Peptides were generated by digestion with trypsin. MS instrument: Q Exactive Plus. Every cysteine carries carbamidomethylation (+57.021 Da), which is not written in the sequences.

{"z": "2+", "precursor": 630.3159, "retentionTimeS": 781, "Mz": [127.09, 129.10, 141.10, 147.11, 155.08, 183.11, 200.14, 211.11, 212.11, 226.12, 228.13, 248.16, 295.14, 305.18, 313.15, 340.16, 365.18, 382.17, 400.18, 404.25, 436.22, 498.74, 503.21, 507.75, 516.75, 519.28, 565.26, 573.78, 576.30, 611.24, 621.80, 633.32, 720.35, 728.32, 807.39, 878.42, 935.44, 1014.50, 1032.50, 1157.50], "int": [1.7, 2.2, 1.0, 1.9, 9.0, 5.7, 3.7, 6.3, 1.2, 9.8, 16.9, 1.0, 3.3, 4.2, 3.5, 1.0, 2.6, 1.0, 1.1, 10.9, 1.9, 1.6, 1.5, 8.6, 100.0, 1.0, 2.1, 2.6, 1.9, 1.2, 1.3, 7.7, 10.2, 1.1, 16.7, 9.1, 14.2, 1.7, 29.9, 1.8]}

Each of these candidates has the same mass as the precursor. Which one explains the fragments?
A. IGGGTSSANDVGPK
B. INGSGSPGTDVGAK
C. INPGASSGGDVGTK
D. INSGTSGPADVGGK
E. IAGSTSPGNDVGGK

Option: C; peptide: INPGASSGGDVGTK.

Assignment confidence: 0.99
Marked peaks: 147.11 -> y1, 248.16 -> y2, 305.18 -> y3, 404.25 -> y4, 519.28 -> y5, 576.30 -> y6, 633.32 -> y7, 720.35 -> y8, 807.39 -> y9, 878.42 -> y10, 935.44 -> y11, 1032.50 -> y12, 516.75 -> y12(2+), 573.78 -> y13(2+), 228.13 -> b2, 129.10 -> y1-18, 507.75 -> y12-18(2+), 565.26 -> y13-17(2+), 211.11 -> b2-17, 365.18 -> b4-17, 436.22 -> b5-17, 200.14 -> a2, 621.80 -> p-17(2+), 127.09 -> int. PG-28, 155.08 -> int. PG, 226.12 -> int. PGA, 313.15 -> int. PGAS, 340.16 -> int. NPGA, 400.18 -> int. PGASS